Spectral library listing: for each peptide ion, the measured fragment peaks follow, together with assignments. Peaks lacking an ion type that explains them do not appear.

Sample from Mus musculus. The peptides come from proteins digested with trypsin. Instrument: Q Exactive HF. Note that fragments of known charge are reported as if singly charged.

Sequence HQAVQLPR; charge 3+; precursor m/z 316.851
158.093 13 y1-NH3
175.119 78 y1
249.098 17 b2-NH3
255.145 24 y2-NH3
266.125 48 b2
272.172 100 y2
319.152 51 b3-H2O
337.162 63 b3
385.258 42 y3
418.220 24 b4-H2O
436.231 46 b4
496.288 44 y4-NH3
513.316 52 y4
564.290 7 b5
Conf.: 99%